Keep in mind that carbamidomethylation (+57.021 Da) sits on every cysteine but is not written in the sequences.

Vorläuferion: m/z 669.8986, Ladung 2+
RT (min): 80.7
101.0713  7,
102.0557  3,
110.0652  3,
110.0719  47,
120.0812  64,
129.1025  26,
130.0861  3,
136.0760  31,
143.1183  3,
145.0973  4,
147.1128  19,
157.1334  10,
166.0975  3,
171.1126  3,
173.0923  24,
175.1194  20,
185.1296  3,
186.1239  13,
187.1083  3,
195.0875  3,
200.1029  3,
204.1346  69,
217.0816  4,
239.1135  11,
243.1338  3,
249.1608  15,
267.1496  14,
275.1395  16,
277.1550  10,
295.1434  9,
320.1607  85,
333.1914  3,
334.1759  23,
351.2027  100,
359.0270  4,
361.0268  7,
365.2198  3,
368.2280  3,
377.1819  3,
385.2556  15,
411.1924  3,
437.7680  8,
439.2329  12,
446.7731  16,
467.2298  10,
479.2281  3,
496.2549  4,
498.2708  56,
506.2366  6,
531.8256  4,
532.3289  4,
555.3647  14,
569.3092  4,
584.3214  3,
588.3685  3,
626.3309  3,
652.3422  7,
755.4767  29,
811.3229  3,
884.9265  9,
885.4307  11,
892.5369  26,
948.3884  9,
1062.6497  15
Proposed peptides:
#1 YLGLHSIGIPIR | 0.99
Mods: none | Molecular formula: C63H103N17O15 | Precursor error: +0.5 ppm | Protein match: Uncharacterized protein (Pden_0393, A1AZ13) | Taxon: Paracoccus denitrificans | Order taken from the database: S6-I7, G8-I9, P10-I11
Ion assignments:
110.07 Imm-H
136.08 Imm-Y
175.12 y1
249.16 a2
277.16 b2
334.18 b3
368.23 y3-NH3
385.26 y3
437.77 y8-H2O^2
446.77 y8^2
531.83 y10^2
532.33 y10^2+i
555.36 y5
584.32 b5
588.37 y11^2
755.48 y7
892.54 y8
1062.65 y10

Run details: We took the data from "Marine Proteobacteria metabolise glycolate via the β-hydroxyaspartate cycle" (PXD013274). This one is from Paracoccus denitrificans PD1222. Proteins were digested with trypsin. MS/MS acquired on Q Exactive.